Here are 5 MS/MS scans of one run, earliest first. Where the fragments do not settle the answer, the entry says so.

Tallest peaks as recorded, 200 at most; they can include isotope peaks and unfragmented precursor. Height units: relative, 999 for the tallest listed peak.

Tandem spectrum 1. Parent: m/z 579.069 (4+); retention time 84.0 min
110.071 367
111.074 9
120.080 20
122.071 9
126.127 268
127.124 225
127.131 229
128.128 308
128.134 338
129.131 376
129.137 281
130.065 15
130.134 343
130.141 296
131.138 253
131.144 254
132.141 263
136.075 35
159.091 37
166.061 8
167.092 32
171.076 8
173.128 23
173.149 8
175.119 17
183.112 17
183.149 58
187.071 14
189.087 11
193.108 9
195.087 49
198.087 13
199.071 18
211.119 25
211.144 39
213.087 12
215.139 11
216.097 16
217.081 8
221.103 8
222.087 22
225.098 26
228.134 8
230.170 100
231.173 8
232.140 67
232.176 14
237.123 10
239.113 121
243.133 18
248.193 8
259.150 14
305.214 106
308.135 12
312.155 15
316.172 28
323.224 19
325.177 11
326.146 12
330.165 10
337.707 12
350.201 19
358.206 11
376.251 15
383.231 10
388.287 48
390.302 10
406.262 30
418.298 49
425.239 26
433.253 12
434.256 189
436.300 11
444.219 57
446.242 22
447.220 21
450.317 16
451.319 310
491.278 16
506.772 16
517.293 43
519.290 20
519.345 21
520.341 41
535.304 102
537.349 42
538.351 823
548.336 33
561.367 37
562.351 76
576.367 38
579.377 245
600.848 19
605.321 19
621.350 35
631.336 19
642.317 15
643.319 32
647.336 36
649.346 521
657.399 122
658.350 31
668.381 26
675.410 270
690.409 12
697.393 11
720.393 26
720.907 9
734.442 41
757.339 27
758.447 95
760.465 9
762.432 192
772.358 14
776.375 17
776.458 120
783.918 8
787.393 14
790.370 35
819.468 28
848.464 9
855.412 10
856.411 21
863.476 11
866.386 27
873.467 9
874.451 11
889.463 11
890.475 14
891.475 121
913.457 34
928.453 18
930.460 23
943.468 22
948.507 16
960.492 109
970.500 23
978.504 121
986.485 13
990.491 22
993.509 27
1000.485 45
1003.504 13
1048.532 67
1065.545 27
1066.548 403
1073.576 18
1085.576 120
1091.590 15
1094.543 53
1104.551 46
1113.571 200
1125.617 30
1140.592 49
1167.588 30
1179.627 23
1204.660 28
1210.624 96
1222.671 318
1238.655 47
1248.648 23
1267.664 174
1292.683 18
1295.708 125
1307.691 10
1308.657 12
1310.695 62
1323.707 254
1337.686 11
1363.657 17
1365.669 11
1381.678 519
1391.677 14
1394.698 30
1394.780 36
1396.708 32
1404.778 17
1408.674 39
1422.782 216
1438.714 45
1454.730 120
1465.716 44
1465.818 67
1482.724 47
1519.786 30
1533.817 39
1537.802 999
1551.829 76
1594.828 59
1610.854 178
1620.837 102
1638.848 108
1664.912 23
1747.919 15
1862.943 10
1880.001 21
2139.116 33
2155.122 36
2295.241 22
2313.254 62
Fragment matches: imm(H) (110.07); imm(H) 13C (111.07); tag reporter (126.13); tag reporter (127.12); tag reporter (127.13); tag reporter (128.13); tag reporter (128.13); tag reporter (129.13); tag reporter (129.14); tag reporter (130.13); tag reporter (130.14); tag reporter (131.14); tag reporter (131.14); tag reporter (132.14); int. LP-CO (183.15); int. ES-CO (189.09); int. TN-H2O (198.09); int. ES-H2O (199.07); int. TH-CO (211.12); int. LP (211.14); int. LE-CO (215.14); int. TN (216.10); int. ES (217.08); int. TH-H2O (221.10); int. HS (225.10); int. NL (228.13); int. TH (239.11); int. LE (243.13); whole tag (305.21); int. THS-H2O (308.14); int. LES-H2O (312.16); int. THS (326.15); int. LES (330.17); a_1 (406.26); b_1 (434.26); int. PLVD(na) (447.22); y_1 (451.32); y_6²⁺ (506.77); b_2-H2O (517.29); y_2-H2O (520.34); b_2 (535.30); y_2 (538.35); a_3 (621.35); b_3-H2O (631.34); b_3 (649.35); y_3-H2O (657.40); y_9²⁺ (668.38); y_3 (675.41); y_4-H2O (758.45); b_4 (762.43); y_4 (776.46); a_5 (863.48); b_5-H2O (873.47); b_5-NH3 (874.45); b_5 (891.48); y_5 (913.46); b_6-H2O (960.49); b_6 (978.50); b_7-H2O (1073.58); b_7 (1091.59); y_7 (1125.62); y_8-H2O (1204.66); y_8 (1222.67); y_10-H2O (1404.78); y_10 (1422.78); b_11-H2O (1519.79); y_11-H2O (1533.82); b_11 (1537.80); y_11 (1551.83); a_12 (1610.85); b_12-H2O (1620.84); b_12 (1638.85); y_12 (1664.91); b_14 (1862.94); y_14 (1880.00); p (2313.25)
Proposed peptide: (tmtpro)-ETNLESLPLVDTHSK(tmtpro), carrying a sodium ion in place of a proton (+21.982 Da) at an undetermined site (prob. 90%)

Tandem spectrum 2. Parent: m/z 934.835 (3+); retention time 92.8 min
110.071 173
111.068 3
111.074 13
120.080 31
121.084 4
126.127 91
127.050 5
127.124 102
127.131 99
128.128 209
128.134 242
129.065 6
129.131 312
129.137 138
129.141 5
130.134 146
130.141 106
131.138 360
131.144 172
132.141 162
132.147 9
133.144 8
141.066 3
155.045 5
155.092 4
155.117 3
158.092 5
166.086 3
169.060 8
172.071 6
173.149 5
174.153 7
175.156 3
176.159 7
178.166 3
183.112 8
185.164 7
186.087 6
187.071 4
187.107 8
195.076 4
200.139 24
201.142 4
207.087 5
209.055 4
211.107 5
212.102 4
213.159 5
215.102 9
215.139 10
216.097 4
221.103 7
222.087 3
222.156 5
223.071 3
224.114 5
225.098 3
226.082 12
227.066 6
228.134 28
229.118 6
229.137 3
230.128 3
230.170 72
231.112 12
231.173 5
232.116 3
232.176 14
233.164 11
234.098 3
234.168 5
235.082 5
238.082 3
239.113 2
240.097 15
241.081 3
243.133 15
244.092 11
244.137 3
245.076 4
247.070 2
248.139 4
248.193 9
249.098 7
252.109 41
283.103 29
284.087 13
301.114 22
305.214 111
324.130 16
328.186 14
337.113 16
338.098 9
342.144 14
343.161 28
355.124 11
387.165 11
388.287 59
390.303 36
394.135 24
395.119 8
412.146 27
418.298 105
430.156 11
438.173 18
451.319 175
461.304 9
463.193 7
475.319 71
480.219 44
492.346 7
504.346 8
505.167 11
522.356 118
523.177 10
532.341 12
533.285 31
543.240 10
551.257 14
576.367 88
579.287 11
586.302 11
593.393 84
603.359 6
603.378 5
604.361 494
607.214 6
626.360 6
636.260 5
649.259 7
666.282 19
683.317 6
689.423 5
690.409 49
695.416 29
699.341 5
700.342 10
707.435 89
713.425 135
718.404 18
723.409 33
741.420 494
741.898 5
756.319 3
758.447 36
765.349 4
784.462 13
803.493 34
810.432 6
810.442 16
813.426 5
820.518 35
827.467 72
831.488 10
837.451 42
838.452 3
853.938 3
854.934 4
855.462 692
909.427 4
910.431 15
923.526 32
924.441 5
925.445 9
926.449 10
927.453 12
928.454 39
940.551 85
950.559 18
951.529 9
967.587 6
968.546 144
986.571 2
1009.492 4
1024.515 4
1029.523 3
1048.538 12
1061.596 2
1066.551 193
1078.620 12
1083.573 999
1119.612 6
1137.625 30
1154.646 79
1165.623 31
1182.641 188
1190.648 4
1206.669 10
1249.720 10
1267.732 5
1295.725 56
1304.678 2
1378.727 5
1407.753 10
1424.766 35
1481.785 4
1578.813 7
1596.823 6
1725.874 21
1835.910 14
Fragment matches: imm(H) (110.07); imm(H) 13C (111.07); imm(F) (120.08); imm(F) 13C (121.08); tag reporter (126.13); int. GN(-nh3)-CO (127.05); tag reporter (127.12); tag reporter (127.13); tag reporter (128.13); tag reporter (128.13); tag reporter (129.13); tag reporter (129.14); tag reporter (129.14); tag reporter (130.13); tag reporter (130.14); tag reporter (131.14); tag reporter (131.14); tag reporter (132.14); tag reporter (132.15); tag reporter (133.14); int. GN(-nh3) (155.05); int. NA-CO (158.09); int. GE-H2O (169.06); int. VL-CO (185.16); int. NA (186.09); int. GE (187.07); int. DV-CO (187.11); int. NI-CO (200.14); int. NI-CO 13C (201.14); int. N(-nh3)E-H2O (209.06); int. VL (213.16); int. DV (215.10); int. LE-CO (215.14); int. HN-CO (224.11); int. N(-nh3)E (227.07); int. NI (228.13); int. ID (229.12); int. NI 13C (229.14); int. LE (243.13); int. LE 13C (244.14); int. HN (252.11); int. EGN(-nh3) (284.09); whole tag (305.21); int. GEH (324.13); int. IDV (328.19); int. N(-nh3)EQ-H2O (337.11); int. NID (343.16); int. N(-nh3)EQ (355.12); a_1 (390.30); int. GN(-nh3)EQ (412.15); b_1 (418.30); int. GEHN (438.17); y_1 (451.32); b_2 (475.32); int. HNID (480.22); y_2-H2O (504.35); y_2 (522.36); b_7-H2O²⁺ (533.29); a_3 (576.37); y_3 (593.39); b_3 (604.36); y_4-H2O (689.42); y_4-NH3 (690.41); y_4 (707.44); a_4 (713.43); b_4-H2O (723.41); b_4 (741.42); y_5-NH3 (803.49); y_5 (820.52); a_5 (827.47); b_5-H2O (837.45); b_5-H2O 13C (838.45); b_5 (855.46); a_6 (940.55); y_6-NH3 (950.56); b_6-NH3 (951.53); y_6 (967.59); b_6 (968.55); b_16²⁺ (1048.54); b_7-NH3 (1066.55); y_7-NH3 (1078.62); b_7 (1083.57); a_8 (1154.65); b_8-NH3 (1165.62); b_8 (1182.64); y_8-H2O (1206.67); a_9 (1267.73); b_9 (1295.73); y_9-NH3 (1304.68); y_10 (1378.73); b_10-NH3 (1407.75); b_10 (1424.77); b_11 (1481.79); b_12 (1578.81); b_14 (1835.91)
Proposed peptide: (tmtpro)-LGEHNIDVLEGN(-nh3)EQFINAAK(tmtpro) (prob. 40%); else (tmtpro)-LGEHNIDVLEGNEQ(-nh3)FINAAK(tmtpro) (prob. 30%)
Same sequence; the site is what is uncertain.

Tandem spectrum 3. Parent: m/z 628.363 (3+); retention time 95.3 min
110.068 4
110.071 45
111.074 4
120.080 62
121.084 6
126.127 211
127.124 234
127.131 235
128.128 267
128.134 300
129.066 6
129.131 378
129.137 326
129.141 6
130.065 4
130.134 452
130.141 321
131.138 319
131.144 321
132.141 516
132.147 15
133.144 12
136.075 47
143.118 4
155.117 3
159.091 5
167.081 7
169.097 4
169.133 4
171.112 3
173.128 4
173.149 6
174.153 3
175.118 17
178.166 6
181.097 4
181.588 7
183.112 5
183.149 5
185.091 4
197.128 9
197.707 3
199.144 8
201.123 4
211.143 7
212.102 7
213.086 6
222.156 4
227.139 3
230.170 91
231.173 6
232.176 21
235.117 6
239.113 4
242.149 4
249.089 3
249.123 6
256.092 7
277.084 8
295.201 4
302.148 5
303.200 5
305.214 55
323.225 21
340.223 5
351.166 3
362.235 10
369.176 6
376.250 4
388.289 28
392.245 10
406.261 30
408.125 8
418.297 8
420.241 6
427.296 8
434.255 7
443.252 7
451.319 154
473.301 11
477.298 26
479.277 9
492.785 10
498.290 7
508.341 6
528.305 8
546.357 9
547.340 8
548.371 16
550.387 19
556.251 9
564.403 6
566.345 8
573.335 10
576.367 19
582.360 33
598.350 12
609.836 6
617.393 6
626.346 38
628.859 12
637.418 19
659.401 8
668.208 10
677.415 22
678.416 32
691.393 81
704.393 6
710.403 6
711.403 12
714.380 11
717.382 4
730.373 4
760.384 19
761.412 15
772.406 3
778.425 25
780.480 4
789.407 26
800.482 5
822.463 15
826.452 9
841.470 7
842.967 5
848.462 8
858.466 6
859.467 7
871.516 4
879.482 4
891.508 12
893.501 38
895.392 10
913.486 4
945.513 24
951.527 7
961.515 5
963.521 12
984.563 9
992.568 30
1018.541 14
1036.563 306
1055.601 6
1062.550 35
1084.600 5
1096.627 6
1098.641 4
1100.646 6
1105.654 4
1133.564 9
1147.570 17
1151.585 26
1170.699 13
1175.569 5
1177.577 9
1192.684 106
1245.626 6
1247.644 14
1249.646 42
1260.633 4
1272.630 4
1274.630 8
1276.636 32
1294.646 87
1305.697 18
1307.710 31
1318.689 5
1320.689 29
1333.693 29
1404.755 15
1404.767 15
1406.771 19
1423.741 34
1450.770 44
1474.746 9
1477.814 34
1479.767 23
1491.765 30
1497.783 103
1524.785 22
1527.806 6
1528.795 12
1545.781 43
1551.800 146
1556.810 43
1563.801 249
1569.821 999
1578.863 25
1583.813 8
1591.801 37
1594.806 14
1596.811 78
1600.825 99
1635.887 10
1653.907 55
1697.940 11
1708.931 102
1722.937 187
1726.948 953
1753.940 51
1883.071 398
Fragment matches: -
Proposed peptide: no peptide assigned

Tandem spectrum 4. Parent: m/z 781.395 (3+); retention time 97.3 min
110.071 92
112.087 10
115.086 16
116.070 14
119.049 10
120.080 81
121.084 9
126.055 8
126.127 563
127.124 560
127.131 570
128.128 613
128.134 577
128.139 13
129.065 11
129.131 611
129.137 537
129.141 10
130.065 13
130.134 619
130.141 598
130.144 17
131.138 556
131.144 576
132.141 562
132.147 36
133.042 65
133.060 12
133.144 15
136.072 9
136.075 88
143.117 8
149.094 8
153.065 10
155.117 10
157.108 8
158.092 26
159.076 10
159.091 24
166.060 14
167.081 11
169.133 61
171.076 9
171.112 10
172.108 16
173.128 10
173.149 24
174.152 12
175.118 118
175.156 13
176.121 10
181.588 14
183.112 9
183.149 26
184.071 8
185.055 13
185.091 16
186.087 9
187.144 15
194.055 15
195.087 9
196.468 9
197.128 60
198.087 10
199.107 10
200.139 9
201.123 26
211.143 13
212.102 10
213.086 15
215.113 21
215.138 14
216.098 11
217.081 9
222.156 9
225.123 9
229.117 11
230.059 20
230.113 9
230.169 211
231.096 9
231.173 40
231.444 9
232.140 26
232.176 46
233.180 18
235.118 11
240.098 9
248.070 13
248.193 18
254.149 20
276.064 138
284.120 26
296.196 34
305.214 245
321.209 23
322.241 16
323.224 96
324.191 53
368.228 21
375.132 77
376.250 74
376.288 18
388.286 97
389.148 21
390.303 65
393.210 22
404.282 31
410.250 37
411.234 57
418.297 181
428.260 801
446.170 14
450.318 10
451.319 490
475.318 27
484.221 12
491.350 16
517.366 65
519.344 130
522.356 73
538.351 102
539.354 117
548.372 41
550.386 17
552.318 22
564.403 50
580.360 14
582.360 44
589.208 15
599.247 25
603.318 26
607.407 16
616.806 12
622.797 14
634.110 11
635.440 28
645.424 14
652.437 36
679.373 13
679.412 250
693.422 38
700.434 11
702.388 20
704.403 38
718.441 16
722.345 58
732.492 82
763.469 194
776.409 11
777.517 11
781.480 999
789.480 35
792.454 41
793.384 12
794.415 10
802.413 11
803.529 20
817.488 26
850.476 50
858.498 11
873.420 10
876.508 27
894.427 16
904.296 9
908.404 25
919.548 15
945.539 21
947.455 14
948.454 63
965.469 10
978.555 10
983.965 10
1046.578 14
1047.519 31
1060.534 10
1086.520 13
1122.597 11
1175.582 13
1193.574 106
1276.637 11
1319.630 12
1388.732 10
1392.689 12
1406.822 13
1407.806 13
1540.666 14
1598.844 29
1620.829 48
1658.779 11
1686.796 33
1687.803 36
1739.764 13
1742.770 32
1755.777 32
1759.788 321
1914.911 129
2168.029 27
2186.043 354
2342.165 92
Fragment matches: imm(R-NH3) (112.09); tag reporter (126.13); tag reporter (127.12); tag reporter (127.13); tag reporter (128.13); tag reporter (128.13); tag reporter (128.14); tag reporter (129.13); tag reporter (129.14); tag reporter (129.14); tag reporter (130.13); tag reporter (130.14); tag reporter (130.14); tag reporter (131.14); tag reporter (131.14); tag reporter (132.14); tag reporter (132.15); imm(C(cam)) (133.04); tag reporter (133.14); y_1-H2O (157.11); y_1-NH3 (158.09); y_1 (175.12); y_1 13C (176.12); y_2-NH3 (215.11); y_2 (232.14); int. PVG (254.15); whole tag (305.21); b_1 (376.25); y_4-H2O (410.25); y_4-NH3 (411.23); y_4 (428.26); b_4 (722.35); b_5 (793.38); b_6 (894.43); y_18²⁺ (983.97); y_15 (1620.83); b_15 (1914.91); p (2342.17)
Proposed peptide: (tmtpro)-AC(cam)ADATLSQITNNIDPVGR with a sodium ion in place of a proton (+21.982 Da) (unlocalised) (prob. 40%)

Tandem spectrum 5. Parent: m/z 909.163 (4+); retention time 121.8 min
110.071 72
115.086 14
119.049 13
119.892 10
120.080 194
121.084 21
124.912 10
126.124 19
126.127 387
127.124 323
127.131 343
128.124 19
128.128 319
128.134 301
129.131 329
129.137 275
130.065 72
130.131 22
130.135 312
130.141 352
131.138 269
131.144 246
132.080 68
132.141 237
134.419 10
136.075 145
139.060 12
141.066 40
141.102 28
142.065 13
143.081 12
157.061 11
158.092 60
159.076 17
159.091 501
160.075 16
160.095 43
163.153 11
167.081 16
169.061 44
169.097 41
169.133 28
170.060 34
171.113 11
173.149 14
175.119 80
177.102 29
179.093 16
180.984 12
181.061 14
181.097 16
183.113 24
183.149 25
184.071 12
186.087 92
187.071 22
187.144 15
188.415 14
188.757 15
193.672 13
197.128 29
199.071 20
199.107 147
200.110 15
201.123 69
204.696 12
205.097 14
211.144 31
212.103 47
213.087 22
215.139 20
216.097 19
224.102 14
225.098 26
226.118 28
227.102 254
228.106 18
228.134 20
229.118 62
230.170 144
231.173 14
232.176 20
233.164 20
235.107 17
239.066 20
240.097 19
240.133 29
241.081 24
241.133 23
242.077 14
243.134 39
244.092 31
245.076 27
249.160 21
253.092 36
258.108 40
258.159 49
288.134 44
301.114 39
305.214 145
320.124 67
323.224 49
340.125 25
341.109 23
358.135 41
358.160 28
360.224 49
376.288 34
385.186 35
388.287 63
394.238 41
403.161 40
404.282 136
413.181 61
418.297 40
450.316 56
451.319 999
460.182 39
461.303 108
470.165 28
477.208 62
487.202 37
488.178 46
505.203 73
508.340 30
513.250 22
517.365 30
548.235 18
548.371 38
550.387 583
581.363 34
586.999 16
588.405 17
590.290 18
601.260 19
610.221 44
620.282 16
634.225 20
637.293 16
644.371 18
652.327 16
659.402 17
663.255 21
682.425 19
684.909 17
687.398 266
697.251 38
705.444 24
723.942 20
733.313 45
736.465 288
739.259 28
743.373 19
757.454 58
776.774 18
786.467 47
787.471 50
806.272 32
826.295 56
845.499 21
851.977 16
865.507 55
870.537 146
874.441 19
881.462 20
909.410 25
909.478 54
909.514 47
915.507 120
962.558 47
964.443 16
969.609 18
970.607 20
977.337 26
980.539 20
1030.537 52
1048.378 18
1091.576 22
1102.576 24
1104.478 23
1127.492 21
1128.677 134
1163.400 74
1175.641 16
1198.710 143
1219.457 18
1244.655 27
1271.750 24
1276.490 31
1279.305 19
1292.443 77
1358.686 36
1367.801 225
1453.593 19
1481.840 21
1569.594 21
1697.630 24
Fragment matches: imm(H) (110.07); imm(F) (120.08); imm(F) 13C (121.08); tag reporter (126.12); tag reporter (126.13); tag reporter (127.12); tag reporter (127.13); tag reporter (128.12); tag reporter (128.13); tag reporter (128.13); tag reporter (129.13); tag reporter (129.14); tag reporter (130.13); tag reporter (130.14); tag reporter (130.14); tag reporter (131.14); tag reporter (131.14); tag reporter (132.14); imm(Y) (136.08); a_2 (158.09); int. AD-CO (159.08); imm(W) (159.09); imm(W) 13C (160.10); b_2-NH3 (169.06); int. IG (171.11); int. GF-CO (177.10); b_2 (186.09); int. AD (187.07); int. EP-CO (199.11); int. EP-CO 13C (200.11); int. ID-CO (201.12); int. GF (205.10); int. LE-CO (215.14); int. SH (225.10); int. EP (227.10); int. EP 13C (228.11); int. ID (229.12); int. LE (243.13); int. ADG (244.09); int. DE (245.08); int. HD (253.09); b_3 (301.11); whole tag (305.21); int. DGF (320.12); b_4-H2O (340.13); b_4-NH3 (341.11); b_4 (358.14); int. DLE (358.16); y_3-NH3²⁺ (360.22); int. PEW (413.18); y_1 (451.32); a_5 (477.21); int. DLEE (487.20); b_5-NH3 (488.18); b_5 (505.20); y_2 (550.39); b_6-NH3 (601.26); b_7 (733.31); y_3 (736.47); y_4 (865.51); y_5 (962.56); b_10 (1104.48)
Proposed peptide: NADGFIDLEEYIGDMYSHDGNADEPEWVK(tmtpro) (prob. 90%)
Matched intensity: 64%
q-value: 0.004

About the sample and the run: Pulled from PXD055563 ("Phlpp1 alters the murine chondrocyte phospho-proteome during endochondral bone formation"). The sample under study is from Mus musculus. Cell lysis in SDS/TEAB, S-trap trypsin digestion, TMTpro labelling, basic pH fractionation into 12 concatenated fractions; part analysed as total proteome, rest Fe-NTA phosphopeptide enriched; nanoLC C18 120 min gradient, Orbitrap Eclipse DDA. Sample details: material: chondrocytes; extract: total protein (unenriched); fraction: 12. Protease: trypsin.